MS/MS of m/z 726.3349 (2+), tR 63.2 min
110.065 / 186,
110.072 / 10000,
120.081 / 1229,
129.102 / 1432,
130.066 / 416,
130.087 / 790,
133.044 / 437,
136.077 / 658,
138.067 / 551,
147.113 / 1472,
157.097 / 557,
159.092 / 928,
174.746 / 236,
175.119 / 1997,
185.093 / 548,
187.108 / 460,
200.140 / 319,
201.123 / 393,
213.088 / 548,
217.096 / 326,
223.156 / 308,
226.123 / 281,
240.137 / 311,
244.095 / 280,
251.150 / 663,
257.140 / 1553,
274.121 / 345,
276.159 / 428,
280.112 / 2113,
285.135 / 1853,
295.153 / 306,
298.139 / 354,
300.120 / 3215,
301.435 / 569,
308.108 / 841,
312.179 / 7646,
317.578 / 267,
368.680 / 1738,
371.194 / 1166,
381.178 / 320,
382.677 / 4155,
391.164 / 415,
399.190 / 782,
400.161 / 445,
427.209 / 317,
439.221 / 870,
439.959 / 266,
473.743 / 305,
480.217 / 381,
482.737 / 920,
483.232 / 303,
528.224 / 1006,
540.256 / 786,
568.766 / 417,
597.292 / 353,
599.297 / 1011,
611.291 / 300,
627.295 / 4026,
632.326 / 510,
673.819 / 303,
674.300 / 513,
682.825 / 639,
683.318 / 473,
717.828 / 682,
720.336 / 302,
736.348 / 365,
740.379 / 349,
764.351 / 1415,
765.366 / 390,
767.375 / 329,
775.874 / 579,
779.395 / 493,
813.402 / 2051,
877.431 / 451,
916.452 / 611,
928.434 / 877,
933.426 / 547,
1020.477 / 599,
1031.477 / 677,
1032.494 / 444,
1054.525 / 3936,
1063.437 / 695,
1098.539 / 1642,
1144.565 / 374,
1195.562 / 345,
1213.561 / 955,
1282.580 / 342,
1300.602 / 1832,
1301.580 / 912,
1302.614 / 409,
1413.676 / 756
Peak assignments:
110.072 → Imm-H
120.081 → Imm-F
129.102 → y1-18
130.087 → y1-17
133.044 → a1
147.113 → y1
276.159 → y2
280.112 → a2
308.108 → b2
391.164 → int FEN
632.326 → y5
717.828 → precursor-17(2+)
779.395 → y6
916.452 → y7
1031.477 → y8
1063.437 → b8
1144.565 → y9
Sequences that fit:
1. C(+57.02)FLDHFENLEK 99%
Molecular formula: C65H94N16O20S; Precursor mass error: +0.1 ppm; Share of listed intensity explained: 26%; Cleavages seen: 8 of 10; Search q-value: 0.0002; From protein: glutathione transferase (gstm.2, A8KBR8); Protein positions: 182-192; Precursor neutral mass: 1450.655 Da
Probable co-eluting peptide: HFDQVHLSNGLDWSLDHR (3+, m/z 726.02): y1 175.119, b2 285.135, y2 312.179, b3 400.161, y3 427.209, b4 528.224, b6 764.351, y6 813.402, b7 877.431, y7 928.434, y9 1098.539

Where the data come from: The sample comes from Danio rerio. Conditions of this sample: material: gastrointestinal tract. The peptides result from digestion with trypsin. Precursors were fragmented using HCD; instrument: Q Exactive HF.